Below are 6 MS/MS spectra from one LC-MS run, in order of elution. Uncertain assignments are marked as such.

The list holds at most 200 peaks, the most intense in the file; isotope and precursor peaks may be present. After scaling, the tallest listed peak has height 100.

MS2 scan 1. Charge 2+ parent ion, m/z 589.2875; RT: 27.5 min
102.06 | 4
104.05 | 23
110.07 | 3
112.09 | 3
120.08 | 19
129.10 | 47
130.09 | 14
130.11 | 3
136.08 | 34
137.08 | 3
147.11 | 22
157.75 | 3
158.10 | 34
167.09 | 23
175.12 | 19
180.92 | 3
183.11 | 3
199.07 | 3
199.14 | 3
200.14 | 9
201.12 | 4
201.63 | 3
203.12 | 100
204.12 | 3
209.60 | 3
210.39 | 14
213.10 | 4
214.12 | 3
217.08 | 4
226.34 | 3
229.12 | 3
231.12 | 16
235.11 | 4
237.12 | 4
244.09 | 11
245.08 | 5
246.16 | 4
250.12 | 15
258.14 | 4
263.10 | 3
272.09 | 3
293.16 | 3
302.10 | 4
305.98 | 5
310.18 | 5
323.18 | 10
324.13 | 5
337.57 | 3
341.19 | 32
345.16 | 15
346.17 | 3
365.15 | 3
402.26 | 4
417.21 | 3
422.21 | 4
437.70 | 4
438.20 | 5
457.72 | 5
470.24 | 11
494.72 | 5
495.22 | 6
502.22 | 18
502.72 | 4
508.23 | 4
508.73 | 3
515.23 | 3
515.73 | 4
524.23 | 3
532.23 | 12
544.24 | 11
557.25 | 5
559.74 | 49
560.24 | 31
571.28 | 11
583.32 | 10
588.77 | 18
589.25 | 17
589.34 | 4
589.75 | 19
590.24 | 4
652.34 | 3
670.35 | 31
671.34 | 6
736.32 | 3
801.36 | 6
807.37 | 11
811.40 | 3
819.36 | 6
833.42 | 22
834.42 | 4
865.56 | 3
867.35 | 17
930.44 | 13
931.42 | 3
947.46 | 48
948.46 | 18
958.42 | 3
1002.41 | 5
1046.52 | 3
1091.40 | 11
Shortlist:
1) MVNYSLEH[Carbamidomethyl]K (moderate)
Peak labels:
- immonium E, 102.06
- immonium M, 104.05
- immonium H, 110.07
- y1-H2O, 129.10
- y1-NH3, 130.09
- y1-H2O M+1, 130.11
- immonium Y, 136.08
- immonium Y M+1, 137.08
- y1, 147.11
- internal SL-H2O, 183.11
- internal SL, 201.12
- a2, 203.12
- a2 M+1, 204.12
- internal VN, 214.12
- b2, 231.12
- y2-H2O, 323.18
- internal EH[Carbamidomethyl], 324.13
- y2, 341.19
- b3, 345.16
- y6++, 417.21
- y3, 470.24
- b4, 508.23
- y4, 583.32
- y5-H2O, 652.34
- y5, 670.35
- b7-H2O, 819.36
- y6, 833.42
- y6 M+1, 834.42
- y7-NH3, 930.44
- y7, 947.46
- y7 M+1, 948.46
- y8, 1046.52

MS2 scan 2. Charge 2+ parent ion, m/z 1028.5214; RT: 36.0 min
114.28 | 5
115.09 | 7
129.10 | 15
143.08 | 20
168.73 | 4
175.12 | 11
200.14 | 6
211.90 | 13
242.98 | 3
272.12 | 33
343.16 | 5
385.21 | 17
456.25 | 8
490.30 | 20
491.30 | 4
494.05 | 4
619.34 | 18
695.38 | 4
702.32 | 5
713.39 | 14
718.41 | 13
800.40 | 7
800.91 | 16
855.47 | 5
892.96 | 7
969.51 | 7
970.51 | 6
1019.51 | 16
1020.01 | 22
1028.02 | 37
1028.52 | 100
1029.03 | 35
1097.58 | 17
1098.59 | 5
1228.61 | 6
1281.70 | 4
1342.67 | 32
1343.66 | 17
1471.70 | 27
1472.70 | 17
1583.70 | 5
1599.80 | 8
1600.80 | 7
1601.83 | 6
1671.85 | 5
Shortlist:
1) AAELAKENMQNHVETLTR at M+1 (very strong)
Calculated monoisotopic mass: 2054.0215 Da; From protein: Cysteine desulfurase IscS (iscS2, Q18BE4)
Peak labels:
- a2, 115.09
- b2, 143.08
- y1, 175.12
- internal AK, 200.14
- b3, 272.12
- b4, 385.21
- b5, 456.25
- y4, 490.30
- y4 M+1, 491.30
- y5, 619.34
- b7-H2O, 695.38
- b7, 713.39
- y6, 718.41
- y13++, 800.40
- y13++ M+1, 800.91
- y7, 855.47
- y8, 969.51
- y8 M+1, 970.51
- prec-NH3++, 1019.51
- prec-NH3++ M+1, 1020.01
- prec++, 1028.02
- prec++ M+1, 1028.52
- prec++ M+2, 1029.03
- y9, 1097.58
- y10, 1228.61
- y11, 1342.67
- y12, 1471.70
- y12 M+1, 1472.70
- y13, 1599.80
- y13 M+1, 1600.80

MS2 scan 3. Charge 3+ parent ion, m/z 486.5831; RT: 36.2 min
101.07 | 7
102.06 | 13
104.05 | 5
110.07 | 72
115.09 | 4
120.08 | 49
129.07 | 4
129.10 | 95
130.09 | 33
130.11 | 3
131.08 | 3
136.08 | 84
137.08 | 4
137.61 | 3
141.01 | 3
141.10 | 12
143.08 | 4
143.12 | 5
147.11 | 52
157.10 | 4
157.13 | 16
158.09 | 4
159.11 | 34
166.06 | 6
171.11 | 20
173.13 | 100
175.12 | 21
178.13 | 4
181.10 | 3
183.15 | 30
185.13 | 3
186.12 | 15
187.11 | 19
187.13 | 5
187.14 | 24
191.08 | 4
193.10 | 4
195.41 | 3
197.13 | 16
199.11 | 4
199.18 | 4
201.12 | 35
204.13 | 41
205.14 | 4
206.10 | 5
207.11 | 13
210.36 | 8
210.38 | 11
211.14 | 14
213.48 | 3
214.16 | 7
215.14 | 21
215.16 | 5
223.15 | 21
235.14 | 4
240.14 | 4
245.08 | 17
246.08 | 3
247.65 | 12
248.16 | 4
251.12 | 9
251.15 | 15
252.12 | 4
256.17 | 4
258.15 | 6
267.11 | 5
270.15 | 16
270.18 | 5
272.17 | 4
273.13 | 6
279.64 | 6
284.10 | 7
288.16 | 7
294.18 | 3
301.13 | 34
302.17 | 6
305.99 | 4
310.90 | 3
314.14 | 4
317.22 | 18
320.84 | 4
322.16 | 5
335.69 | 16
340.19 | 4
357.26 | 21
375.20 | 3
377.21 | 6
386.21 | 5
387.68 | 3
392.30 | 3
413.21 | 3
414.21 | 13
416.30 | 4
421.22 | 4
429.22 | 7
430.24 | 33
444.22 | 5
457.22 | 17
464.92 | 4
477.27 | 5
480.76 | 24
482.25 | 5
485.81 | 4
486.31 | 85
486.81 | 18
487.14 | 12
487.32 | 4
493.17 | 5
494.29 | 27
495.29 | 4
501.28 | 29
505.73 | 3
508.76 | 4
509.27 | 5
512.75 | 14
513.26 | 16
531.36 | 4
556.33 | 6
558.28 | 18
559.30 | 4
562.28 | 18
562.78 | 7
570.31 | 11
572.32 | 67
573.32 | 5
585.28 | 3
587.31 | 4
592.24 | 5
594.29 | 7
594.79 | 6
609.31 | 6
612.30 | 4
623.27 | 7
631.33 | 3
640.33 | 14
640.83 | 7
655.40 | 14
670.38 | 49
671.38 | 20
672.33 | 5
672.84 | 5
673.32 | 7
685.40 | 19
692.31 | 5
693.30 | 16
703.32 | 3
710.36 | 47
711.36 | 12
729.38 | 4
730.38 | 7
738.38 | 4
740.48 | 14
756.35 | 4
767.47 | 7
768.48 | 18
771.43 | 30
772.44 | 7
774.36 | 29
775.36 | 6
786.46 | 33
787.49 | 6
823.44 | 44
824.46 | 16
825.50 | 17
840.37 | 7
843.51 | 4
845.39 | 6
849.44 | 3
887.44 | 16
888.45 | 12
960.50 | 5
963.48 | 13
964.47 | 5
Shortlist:
1) LGVYHITDHVM[Oxidation]R at M+1 (very strong)
Calculated monoisotopic mass: 1455.7293 Da; From protein: Electron transfer protein (prdC, Q17ZZ2)
Peak labels:
- immonium M, 104.05
- immonium H, 110.07
- immonium Y, 136.08
- immonium Y M+1, 137.08
- a2, 143.12
- y1-NH3, 158.09
- b2, 171.11
- y1, 175.12
- y4-CH4SO++, 247.65
- b3, 270.18
- y4++, 279.64
- y2, 322.16
- y6++, 387.68
- y3, 421.22
- y7++, 444.22
- y8-CH4SO++, 480.76
- y4-CH4SO, 494.29
- y4-CH4SO M+1, 495.29
- y8++, 512.75
- y8++ M+1, 513.26
- y4, 558.28
- b10-H2O++, 559.30
- y9-CH4SO++, 562.28
- y9-CH4SO++ M+1, 562.78
- b5, 570.31
- y9-H2O++, 585.28
- y9++, 594.29
- y9++ M+1, 594.79
- y5-CH4SO, 609.31
- y11-CH4SO++, 640.33
- y11-CH4SO++ M+1, 640.83
- y11++, 672.33
- y11++ M+1, 672.84
- y5, 673.32
- y6-CH4SO, 710.36
- y6-CH4SO M+1, 711.36
- y6-H2O, 756.35
- y6, 774.36
- y7-CH4SO, 823.44
- y7, 887.44
- y7 M+1, 888.45
- y8-CH4SO, 960.50

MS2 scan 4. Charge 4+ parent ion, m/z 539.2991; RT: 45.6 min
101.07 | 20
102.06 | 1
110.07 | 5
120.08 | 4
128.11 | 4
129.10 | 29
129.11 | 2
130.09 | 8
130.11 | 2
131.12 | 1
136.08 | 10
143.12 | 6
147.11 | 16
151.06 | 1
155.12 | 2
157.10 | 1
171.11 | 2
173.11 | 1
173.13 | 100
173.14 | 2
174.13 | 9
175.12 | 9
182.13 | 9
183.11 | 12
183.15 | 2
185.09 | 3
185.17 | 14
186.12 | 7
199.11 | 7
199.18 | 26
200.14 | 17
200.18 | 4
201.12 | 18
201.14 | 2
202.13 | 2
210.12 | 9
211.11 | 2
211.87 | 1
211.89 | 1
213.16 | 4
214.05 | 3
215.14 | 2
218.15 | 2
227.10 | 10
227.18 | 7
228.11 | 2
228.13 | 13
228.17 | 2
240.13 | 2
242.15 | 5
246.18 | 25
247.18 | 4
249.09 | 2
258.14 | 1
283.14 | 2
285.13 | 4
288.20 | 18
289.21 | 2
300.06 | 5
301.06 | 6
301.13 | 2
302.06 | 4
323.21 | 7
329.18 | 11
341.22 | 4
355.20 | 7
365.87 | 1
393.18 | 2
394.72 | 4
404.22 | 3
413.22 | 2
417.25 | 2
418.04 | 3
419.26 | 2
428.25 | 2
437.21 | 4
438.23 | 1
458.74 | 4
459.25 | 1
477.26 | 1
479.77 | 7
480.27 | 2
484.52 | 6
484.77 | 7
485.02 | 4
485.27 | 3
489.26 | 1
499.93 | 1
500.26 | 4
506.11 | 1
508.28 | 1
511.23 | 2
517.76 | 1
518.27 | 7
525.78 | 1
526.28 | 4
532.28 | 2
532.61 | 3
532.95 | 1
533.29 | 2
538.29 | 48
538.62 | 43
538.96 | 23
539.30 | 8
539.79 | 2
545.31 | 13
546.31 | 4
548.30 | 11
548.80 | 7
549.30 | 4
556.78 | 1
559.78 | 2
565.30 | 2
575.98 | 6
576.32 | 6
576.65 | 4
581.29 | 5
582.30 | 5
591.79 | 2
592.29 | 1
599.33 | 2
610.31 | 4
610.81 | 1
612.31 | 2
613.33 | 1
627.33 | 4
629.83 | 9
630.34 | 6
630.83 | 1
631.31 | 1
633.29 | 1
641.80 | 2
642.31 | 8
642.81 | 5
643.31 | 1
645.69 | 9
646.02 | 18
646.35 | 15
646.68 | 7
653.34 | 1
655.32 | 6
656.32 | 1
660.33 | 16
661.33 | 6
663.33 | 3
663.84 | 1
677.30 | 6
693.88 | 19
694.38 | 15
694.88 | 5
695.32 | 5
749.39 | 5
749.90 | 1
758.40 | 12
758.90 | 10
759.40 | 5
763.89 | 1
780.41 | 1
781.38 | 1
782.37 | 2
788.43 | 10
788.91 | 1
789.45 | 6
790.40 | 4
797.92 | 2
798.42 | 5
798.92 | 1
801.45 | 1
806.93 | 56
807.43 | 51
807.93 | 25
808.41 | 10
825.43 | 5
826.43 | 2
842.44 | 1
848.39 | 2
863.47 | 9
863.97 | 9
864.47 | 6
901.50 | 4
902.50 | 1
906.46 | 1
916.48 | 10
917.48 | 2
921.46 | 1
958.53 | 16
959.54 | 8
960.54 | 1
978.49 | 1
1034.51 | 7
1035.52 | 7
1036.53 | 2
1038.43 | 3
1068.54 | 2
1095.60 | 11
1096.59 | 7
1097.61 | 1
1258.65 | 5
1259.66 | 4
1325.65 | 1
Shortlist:
1) SLQVLPEKYHGLKDQELR at M+1 (very strong)
Calculated monoisotopic mass: 2152.1641 Da; From protein: Lysine--tRNA ligase (lysS, Q181F2)
Peak labels:
- immonium Q, 101.07
- immonium E, 102.06
- immonium H, 110.07
- immonium R, 129.11
- immonium Y, 136.08
- internal GL-CO, 143.12
- internal GL, 171.11
- a2, 173.13
- a2 M+1, 174.13
- y1, 175.12
- b2-H2O, 183.11
- internal VL-CO, 185.17
- internal PE-CO, 199.11
- internal QV-CO, 200.14
- b2, 201.12
- internal QV-CO M+1, 201.14
- b2 M+1, 202.13
- internal VL, 213.16
- internal PE, 227.10
- internal QV, 228.13
- internal EK-H2O, 240.13
- internal LQ, 242.15
- internal EK, 258.14
- y2, 288.20
- y2 M+1, 289.21
- internal YH, 301.13
- b3, 329.18
- internal LQV, 341.22
- internal PEK, 355.20
- y9+++, 365.87
- y6++, 394.72
- y3, 417.25
- b4, 428.25
- y8++, 479.77
- y8++ M+1, 480.27
- internal LKDQ, 485.27
- y4, 545.31
- y4 M+1, 546.31
- y9++, 548.30
- y9++ M+1, 548.80
- y9++ M+2, 549.30
- y14+++, 575.98
- y14+++ M+1, 576.32
- y14+++ M+2, 576.65
- y10++, 629.83
- internal PEKYH, 655.32
- internal PEKYH M+1, 656.32
- y5, 660.33
- y5 M+1, 661.33
- y11++, 693.88
- y11++ M+1, 694.38
- y11++ M+2, 694.88
- y12-H2O++, 749.39
- y12-H2O++ M+1, 749.90
- y12++, 758.40
- y12++ M+1, 758.90
- y12++ M+2, 759.40
- y6, 788.43
- y13-H2O++, 797.92
- y13-NH3++, 798.42
- y13-NH3++ M+1, 798.92
- y13++, 806.93
- y13++ M+1, 807.43
- y13++ M+2, 807.93
- y14++, 863.47
- y14++ M+1, 863.97
- y7, 901.50
- y7 M+1, 902.50
- y8, 958.53
- y8 M+1, 959.54
- y8 M+2, 960.54
- y9, 1095.60
- y10, 1258.65
- y10 M+1, 1259.66

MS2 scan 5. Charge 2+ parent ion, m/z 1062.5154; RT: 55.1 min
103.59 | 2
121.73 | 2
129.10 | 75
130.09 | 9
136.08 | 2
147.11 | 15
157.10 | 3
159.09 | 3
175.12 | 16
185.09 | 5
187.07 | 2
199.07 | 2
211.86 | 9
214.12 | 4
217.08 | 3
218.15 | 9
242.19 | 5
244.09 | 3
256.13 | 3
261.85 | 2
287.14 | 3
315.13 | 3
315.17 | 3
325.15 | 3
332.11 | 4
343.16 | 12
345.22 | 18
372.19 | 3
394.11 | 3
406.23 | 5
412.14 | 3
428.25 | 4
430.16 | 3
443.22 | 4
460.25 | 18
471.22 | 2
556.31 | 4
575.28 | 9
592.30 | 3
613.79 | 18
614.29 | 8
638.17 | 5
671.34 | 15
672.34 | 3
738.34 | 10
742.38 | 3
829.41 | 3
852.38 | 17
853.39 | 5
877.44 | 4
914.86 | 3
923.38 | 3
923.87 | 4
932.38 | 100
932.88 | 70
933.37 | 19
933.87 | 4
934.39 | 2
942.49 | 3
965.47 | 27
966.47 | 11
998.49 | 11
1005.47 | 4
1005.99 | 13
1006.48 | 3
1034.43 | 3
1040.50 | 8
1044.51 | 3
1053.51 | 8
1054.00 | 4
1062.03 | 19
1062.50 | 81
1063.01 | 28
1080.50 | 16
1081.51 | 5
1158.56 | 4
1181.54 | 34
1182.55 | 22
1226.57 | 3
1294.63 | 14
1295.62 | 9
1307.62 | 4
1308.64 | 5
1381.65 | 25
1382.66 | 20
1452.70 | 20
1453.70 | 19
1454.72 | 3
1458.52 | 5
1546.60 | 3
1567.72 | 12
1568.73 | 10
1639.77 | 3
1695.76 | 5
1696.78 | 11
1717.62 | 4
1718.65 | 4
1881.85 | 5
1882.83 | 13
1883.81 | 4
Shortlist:
1) IKGEGADASITDLNYDDAVR at M+1 (very strong)
Calculated monoisotopic mass: 2122.0178 Da
Peak labels:
- immonium Y, 136.08
- y1, 175.12
- internal GE, 187.07
- internal TD-H2O, 199.07
- internal TD, 217.08
- b2, 242.19
- internal GEG, 244.09
- internal GEGA, 315.13
- internal KGE, 315.17
- internal DLN, 343.16
- y3, 345.22
- internal KGEG, 372.19
- b4, 428.25
- y4-NH3, 443.22
- y4, 460.25
- b6, 556.31
- y5, 575.28
- b7, 671.34
- b7 M+1, 672.34
- y6, 738.34
- b8, 742.38
- b9, 829.41
- y7, 852.38
- y7 M+1, 853.39
- b10, 942.49
- y8, 965.47
- y8 M+1, 966.47
- y19++, 1005.47
- prec-NH3++, 1053.51
- y9, 1080.50
- y9 M+1, 1081.51
- b12, 1158.56
- y10, 1181.54
- y10 M+1, 1182.55
- y11, 1294.63
- y11 M+1, 1295.62
- y12, 1381.65
- y12 M+1, 1382.66
- y13, 1452.70
- y13 M+1, 1453.70
- y14, 1567.72
- y14 M+1, 1568.73
- y18, 1881.85

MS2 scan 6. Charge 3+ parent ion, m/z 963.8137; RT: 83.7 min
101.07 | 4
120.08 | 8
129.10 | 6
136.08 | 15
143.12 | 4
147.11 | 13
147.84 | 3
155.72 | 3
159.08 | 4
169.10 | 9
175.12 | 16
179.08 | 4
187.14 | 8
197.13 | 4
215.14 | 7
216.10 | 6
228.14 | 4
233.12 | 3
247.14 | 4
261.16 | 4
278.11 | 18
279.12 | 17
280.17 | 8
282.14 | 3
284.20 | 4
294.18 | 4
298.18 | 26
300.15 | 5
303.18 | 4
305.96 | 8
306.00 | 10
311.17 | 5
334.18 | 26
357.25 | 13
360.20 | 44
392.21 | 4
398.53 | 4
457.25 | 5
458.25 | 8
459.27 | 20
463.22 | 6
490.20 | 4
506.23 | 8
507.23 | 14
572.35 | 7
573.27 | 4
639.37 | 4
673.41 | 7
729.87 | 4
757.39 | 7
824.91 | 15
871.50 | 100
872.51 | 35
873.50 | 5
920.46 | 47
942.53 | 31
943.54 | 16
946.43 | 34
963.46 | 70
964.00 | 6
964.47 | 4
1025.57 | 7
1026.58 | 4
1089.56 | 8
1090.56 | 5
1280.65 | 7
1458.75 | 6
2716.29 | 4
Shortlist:
1) ITTIFVNNTTYGMTGGQM[Oxidation]APTTLVGQR at M+1 (moderate)
Peak labels:
- immonium Q, 101.07
- immonium F, 120.08
- immonium Y, 136.08
- internal TG, 159.08
- internal AP, 169.10
- y1, 175.12
- a2, 187.14
- b2-H2O, 197.13
- b2, 215.14
- internal NT, 216.10
- internal FV, 247.14
- internal IF, 261.16
- internal PTT-H2O, 282.14
- b3-H2O, 298.18
- internal PTT, 300.15
- y2, 303.18
- y3, 360.20
- y4, 459.27
- y5, 572.35
- y6, 673.41
- y8, 871.50
- y8 M+1, 872.51
- y9, 942.53
- y9 M+1, 943.54
- y10-CH4SO, 1025.57
- y10-CH4SO M+1, 1026.58
- y10, 1089.56
- y10 M+1, 1090.56

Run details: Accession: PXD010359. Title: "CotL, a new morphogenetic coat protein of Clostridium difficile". The biological material was derived from Clostridioides difficile 630. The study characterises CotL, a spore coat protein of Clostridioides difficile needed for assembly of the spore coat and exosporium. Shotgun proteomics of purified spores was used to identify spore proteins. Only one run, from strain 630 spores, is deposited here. Sample details: strain: 630; material: spores; extract: total spore proteins, urea 8 M. The peptides come from proteins digested with trypsin. The spectra come from Q Exactive HF, and fragmentation was by HCD.